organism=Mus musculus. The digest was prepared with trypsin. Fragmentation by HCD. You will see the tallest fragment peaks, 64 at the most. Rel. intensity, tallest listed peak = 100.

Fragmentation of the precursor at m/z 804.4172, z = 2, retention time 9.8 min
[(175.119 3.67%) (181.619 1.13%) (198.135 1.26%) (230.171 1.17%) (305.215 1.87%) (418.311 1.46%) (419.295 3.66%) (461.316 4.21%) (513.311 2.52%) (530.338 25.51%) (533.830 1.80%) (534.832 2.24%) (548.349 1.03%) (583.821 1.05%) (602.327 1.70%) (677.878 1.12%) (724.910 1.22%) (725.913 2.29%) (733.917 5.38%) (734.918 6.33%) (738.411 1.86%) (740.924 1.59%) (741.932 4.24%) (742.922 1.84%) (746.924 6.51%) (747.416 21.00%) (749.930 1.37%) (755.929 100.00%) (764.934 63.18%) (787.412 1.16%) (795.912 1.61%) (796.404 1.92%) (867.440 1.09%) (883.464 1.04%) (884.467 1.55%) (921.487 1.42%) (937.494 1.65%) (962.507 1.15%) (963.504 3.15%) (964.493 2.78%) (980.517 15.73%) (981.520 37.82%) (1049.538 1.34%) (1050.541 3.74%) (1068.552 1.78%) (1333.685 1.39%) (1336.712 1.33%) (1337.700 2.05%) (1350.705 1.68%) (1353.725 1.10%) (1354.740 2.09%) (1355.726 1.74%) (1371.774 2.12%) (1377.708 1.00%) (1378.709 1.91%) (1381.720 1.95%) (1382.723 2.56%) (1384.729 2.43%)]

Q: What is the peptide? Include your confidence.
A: [TMTpro]-RS[Phospho]PPPSPTTQR
Match confidence: 99%
Could also be: none close

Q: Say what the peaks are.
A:
175.119	y1
305.215	whole tag
461.316	b1
530.338	b2-H3PO4
602.327	y5
883.464	y8
962.507	y9-H2O
980.517	y9
1049.538	y10-H3PO4

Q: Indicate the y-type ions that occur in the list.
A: y1, y5, y8 and y9.

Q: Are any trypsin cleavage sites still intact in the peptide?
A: The count is 1, after R1.